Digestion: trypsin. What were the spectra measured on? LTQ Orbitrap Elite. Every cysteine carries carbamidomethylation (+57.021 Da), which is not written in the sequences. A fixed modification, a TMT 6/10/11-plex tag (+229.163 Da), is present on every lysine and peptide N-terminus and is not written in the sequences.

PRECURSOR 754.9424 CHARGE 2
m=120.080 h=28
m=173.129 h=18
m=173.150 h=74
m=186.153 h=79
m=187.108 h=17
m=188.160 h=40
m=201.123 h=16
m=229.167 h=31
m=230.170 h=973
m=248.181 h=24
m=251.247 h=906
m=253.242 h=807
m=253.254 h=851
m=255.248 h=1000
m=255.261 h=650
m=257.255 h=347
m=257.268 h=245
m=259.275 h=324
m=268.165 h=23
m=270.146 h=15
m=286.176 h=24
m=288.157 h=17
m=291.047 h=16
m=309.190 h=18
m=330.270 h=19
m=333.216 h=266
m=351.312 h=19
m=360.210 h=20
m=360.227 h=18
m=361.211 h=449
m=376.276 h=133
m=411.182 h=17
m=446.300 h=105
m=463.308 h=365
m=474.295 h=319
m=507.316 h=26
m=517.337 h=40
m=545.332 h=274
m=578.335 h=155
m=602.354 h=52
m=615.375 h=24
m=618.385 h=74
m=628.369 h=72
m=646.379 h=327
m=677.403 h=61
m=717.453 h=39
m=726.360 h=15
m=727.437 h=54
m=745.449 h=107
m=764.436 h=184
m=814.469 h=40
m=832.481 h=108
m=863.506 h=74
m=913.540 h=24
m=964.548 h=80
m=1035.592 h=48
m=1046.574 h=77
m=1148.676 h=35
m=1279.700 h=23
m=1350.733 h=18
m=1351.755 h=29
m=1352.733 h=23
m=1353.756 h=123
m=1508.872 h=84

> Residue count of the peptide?
Number of residues: 10.

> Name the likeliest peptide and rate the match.
  MLATVSVDSK [99%]

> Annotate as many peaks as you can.
intact tag (230.170) | b1 (361.211) | y2 (463.308) | b4 (646.379) | b2 (474.295) | b3 (545.332) | a1 (333.216) | y5 (764.436) | y3 (578.335) | y1 (376.276) | b6 (832.481) | b5 (745.449) | a2 (446.300) | p (1508.872) | y7 (964.548) | b8 (1046.574) | y6 (863.506) | a4 (618.385) | b4-H2O (628.369) | y4 (677.403) | b5-H2O (727.437) | y8 (1035.592) | b6-H2O (814.469) | a3 (517.337) | a5 (717.453) | y9 (1148.676) | b7-H2O (913.540) | int LAT (286.176) | int LAT-H2O (268.165) | int TVS (288.157) | int TVS-H2O (270.146)

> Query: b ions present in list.
b1, b2, b3, b4, b5, b6 and b8.

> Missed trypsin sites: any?
The peptide contains none.